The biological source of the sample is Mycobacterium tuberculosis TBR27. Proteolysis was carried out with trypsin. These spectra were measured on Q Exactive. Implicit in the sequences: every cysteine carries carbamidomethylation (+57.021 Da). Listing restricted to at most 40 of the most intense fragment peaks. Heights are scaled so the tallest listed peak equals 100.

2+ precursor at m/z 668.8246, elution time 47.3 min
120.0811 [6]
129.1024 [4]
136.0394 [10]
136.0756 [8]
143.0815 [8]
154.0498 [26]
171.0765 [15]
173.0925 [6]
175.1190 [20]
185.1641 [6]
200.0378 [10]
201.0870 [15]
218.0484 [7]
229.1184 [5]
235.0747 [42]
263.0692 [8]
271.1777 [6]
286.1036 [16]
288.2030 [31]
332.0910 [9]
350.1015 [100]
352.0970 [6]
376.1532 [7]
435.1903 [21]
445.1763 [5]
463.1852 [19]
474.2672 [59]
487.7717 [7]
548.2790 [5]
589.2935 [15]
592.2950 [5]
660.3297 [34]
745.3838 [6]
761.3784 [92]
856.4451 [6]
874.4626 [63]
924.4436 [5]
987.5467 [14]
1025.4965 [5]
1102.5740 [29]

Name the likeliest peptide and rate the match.
SM(ox)DLLTADGEIR, probability 99%

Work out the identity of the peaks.
171.0765 b2-CH4SO | 173.0925 int TA | 175.1190 y1 | 229.1184 int DL | 235.0747 b2 | 263.0692 int M(ox)D | 271.1777 y2-NH3 | 286.1036 b3-CH4SO | 288.2030 y2 | 332.0910 b3-H2O | 350.1015 b3 | 376.1532 int M(ox)DL | 435.1903 a4 | 445.1763 b4-H2O | 463.1852 b4 | 474.2672 y4 | 589.2935 y5 | 660.3297 y6 | 761.3784 y7 | 856.4451 y8-H2O | 874.4626 y8 | 987.5467 y9 | 1102.5740 y10

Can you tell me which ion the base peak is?
The signal at m/z 350.1015 is annotated b3: the first 3 residues (SMD), charge 1+.

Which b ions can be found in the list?
b2, b3 and b4.

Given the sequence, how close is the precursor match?
+0.5 ppm, based on a calculated m/z of 668.8243.

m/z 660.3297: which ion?
The peak at m/z 660.3297 is assigned to y6, which represents the last 6 residues (ADGEIR), charge 1+.